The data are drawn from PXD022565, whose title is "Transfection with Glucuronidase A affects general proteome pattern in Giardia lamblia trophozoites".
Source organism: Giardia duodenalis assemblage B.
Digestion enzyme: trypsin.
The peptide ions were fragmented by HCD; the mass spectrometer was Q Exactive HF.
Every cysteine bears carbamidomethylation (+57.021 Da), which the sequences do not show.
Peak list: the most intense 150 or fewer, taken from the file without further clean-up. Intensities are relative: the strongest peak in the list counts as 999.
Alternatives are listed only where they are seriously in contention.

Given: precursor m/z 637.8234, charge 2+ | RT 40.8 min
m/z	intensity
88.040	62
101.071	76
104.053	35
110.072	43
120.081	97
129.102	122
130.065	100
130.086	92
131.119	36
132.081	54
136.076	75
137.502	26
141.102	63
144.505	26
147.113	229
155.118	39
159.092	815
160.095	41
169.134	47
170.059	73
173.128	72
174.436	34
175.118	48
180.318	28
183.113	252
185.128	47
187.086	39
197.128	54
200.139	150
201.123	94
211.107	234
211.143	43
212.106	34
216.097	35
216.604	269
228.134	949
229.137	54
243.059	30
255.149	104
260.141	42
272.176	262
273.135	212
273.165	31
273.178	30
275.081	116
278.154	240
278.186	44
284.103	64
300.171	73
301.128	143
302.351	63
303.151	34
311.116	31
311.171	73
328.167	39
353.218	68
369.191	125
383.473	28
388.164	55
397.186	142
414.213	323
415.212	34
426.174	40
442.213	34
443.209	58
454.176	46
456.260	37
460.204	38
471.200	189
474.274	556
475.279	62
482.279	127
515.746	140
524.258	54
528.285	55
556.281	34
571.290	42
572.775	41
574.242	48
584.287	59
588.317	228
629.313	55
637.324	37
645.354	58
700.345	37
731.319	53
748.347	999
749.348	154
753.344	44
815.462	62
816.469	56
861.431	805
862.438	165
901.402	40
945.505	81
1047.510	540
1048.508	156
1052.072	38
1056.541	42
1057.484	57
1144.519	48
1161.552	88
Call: INWICNPVMK 99%
PTMs: only the fixed ones
Precursor error: +0.9 ppm
Share of listed intensity explained: 73%
Bonds covered: 8 of 9
Protein match: Ribosomal protein L15 (QR46_4388, A0A132NNJ2)
Protein positions: 148-157
Protein's organism: Giardia duodenalis
Neutral mass: 1273.632 Da
Order not shown by the fragments: P7-V8
Fragment matches:
immonium M 104.05
y1-H2O 129.10
y1-NH3 130.09
y1 147.11
immonium W 159.09
immonium W 13C 160.10
int PV-CO 169.13
int PV 197.13
a2 200.14
b2-NH3 211.11
b2 228.13
b2 13C 229.14
y2-H2O 260.14
int WI-CO 272.18
int NW-CO 273.14
int WI-CO 13C 273.18
int CN 275.08
y2 278.15
int WI 300.17
int NW 301.13
int NPV 311.17
int PVM 328.17
int ICN 388.16
b3-NH3 397.19
b3 414.21
b3 13C 415.21
int NPVM 442.21
y4-H2O 456.26
int WIC 460.20
int CNPV 471.20
y4 474.27
y4 13C 475.28
y8-NH3++ 515.75
y8++ 524.26
y5-NH3 571.29
int NWIC 574.24
y5 588.32
prec-NH3++ 629.31
y6-NH3 731.32
y6 748.35
y6 13C 749.35
y7 861.43
y7 13C 862.44
y8 1047.51
y8 13C 1048.51
y9-NH3 1144.52
y9 1161.55